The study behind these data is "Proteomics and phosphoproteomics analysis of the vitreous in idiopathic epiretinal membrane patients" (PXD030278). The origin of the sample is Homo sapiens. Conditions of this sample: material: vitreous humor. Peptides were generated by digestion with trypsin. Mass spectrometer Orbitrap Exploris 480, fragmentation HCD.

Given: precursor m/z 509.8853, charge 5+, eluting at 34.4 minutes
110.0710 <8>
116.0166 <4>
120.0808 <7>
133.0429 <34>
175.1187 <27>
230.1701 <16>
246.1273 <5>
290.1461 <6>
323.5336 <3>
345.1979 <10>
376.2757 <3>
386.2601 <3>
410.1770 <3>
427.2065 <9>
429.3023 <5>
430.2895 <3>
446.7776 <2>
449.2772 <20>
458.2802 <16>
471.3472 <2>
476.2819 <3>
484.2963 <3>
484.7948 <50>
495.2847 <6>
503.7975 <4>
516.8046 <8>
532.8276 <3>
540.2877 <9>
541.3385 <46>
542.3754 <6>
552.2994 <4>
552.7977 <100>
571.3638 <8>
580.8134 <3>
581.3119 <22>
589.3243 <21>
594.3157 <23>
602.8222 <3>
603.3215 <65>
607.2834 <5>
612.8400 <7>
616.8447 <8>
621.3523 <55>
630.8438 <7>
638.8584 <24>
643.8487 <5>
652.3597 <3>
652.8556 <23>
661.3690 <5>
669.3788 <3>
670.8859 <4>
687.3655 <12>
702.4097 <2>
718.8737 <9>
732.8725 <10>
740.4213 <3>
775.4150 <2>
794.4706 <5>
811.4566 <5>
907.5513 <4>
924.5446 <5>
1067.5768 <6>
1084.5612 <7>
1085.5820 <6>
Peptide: [TMT6plex]-DLLFRDDTVC[Carbamidomethyl]LAK[TMT6plex]LHDR - 0.99
Modified residues: a TMT 6/10/11-plex tag on the N-terminus, carbamidomethylation on C10 and a TMT 6/10/11-plex tag on K13; Calculated monoisotopic mass: 2544.3888 Da; Precursor mass error: +0.5 ppm; Explained intensity: 74%; Protein: Serotransferrin (TF, P02787); Observed mass: 2544.390 Da
Fragment assignments: 110.0710 is imm(H); 120.0808 is imm(F); 133.0429 is imm(C(cam)); 175.1187 is y(1); 230.1701 is whole tag; 290.1461 is y(2); 323.5336 is y(6)+++; 345.1979 is b(1); 410.1770 is y(3)-NH3; 427.2065 is y(3); 429.3023 is AK[TMT6plex] internal; 430.2895 is a(2); 449.2772 is y(5)++; 458.2802 is b(2); 471.3472 is K[TMT6plex]L internal; 476.2819 is y(6)-NH3++; 484.7948 is y(6)++; 495.2847 is b(6)++; 532.8276 is y(7)-NH3++; 540.2877 is y(4); 541.3385 is y(7)++; 552.7977 is b(7)++; 571.3638 is b(3); 594.3157 is b(8)-H2O++; 603.3215 is b(8)++; 612.8400 is y(8)-NH3++; 621.3523 is y(8)++; 643.8487 is b(9)-H2O++; 652.8556 is b(9)++; 669.3788 is b(13)+++; 670.8859 is y(9)++; 732.8725 is b(10)++